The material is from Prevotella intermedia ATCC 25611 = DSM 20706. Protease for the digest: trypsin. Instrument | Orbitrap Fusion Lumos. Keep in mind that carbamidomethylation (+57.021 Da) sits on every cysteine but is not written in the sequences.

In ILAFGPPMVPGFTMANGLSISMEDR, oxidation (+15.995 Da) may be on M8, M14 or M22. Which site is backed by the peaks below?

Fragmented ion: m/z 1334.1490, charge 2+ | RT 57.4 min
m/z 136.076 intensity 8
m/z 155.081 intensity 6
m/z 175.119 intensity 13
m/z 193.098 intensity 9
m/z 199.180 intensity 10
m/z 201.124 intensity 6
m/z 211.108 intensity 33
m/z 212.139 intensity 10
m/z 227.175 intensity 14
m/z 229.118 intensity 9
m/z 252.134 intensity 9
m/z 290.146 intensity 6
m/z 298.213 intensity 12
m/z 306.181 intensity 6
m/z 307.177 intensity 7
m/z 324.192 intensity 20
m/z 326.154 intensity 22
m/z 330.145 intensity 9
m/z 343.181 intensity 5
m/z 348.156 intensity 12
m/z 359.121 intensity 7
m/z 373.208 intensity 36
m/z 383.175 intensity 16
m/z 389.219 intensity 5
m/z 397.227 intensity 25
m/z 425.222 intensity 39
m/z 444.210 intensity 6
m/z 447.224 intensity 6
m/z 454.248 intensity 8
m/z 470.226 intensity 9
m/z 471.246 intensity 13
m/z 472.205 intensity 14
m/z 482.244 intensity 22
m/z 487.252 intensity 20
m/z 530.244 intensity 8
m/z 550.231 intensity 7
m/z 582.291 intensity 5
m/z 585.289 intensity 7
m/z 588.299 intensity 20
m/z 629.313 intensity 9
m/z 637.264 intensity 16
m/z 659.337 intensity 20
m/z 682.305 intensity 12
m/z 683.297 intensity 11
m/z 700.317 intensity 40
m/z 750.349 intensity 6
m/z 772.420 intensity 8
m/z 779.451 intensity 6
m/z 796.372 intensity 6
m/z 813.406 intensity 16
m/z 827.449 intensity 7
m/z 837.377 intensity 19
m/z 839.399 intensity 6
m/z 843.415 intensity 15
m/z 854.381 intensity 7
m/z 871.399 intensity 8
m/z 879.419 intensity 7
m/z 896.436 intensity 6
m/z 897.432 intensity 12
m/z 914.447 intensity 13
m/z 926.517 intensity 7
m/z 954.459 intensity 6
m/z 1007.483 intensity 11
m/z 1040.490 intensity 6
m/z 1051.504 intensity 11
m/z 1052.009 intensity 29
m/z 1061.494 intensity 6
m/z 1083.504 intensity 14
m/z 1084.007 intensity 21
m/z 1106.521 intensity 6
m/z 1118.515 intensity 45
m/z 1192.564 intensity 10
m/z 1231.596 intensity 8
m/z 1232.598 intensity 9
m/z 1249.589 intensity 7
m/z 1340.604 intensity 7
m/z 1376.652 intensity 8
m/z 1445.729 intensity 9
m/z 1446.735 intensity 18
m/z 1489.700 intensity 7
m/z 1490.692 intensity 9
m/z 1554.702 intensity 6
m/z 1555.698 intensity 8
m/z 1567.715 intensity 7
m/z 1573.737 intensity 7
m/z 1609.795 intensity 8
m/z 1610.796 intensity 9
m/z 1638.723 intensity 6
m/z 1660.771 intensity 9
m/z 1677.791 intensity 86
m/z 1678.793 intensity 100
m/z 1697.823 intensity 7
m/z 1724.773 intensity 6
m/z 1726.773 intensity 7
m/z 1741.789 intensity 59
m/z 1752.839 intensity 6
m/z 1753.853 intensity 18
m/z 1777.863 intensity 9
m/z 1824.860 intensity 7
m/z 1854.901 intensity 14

Localization to M14 is in line with b8 at 827.449, y16(2+) at 871.399 and y16 at 1741.789; localization to M8 is not. Putting the modification on M14 matches y5 at 637.264, y7 at 837.377 and y9 at 1007.483; putting it on M22 does not. ILAFGPPMVPGFTM[Oxidation]ANGLSISMEDR, with M14 as the site.

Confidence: near certain
Ions assigned: 175.119: y1, 199.180: a2, 227.175: b2, 290.146: y2, 298.213: b3, 550.231: y4, 637.264: y5, 750.349: y6, 827.449: b8, 837.377: y7, 839.399: y16-64(2+), 871.399: y16(2+), 926.517: b9, 1007.483: y9, 1051.504: y20-64(2+), 1083.504: y20(2+), 1084.007: y20(2+) isotope, 1192.564: y11, 1376.652: y13-64, 1677.791: y16-64, 1678.793: y16-64 isotope, 1724.773: y16-17, 1741.789: y16